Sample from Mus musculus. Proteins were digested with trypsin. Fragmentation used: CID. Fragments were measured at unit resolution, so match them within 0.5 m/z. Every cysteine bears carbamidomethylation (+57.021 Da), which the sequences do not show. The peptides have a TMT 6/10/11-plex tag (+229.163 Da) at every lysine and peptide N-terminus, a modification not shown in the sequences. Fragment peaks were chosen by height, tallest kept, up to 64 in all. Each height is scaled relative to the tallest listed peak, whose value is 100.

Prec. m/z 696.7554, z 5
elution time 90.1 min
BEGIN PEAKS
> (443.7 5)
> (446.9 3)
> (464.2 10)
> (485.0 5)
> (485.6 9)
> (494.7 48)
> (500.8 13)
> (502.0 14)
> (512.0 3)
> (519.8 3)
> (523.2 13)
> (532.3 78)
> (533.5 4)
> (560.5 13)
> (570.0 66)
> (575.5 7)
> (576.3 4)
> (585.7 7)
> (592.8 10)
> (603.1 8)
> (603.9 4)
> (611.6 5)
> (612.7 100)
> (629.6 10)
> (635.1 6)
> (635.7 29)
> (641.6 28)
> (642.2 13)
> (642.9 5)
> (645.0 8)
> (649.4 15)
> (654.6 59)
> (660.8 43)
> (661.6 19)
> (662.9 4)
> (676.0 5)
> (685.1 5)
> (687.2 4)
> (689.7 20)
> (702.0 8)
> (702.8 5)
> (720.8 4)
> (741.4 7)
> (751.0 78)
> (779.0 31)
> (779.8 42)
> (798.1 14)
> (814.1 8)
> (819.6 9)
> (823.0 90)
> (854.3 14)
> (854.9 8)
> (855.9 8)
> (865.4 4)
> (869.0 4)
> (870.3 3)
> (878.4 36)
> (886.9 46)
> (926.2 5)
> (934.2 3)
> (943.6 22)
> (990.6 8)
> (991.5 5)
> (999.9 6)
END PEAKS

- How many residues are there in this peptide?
  A total of 29 residues.

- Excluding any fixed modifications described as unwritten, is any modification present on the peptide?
  No, none to report.

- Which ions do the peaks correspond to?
  443.7 = b2, 570.0 = y10++, 660.8 = y6, 661.6 = y6 iso1, 751.0 = y14++, 779.8 = y15++, 798.1 = b11++, 823.0 = y16++, 854.9 = b12++, 886.9 = y8, 943.6 = b6 or y18++

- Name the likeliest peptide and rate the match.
  RGEIEELQHCLLQSGPPPADHPEAAETLR
Probability correct: 0.95

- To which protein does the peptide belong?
  CAP-Gly domain-containing linker protein 2 (Clip2, Q9Z0H8), residues 517 to 545; the same sequence is also encoded elsewhere (other genes: 1).

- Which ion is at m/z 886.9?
  It is y8 at m/z 886.9: the last 8 residues (PEAAETLR), charge 1+.

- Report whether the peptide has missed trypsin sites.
  Cleavage did not occur after R1; the total is 1.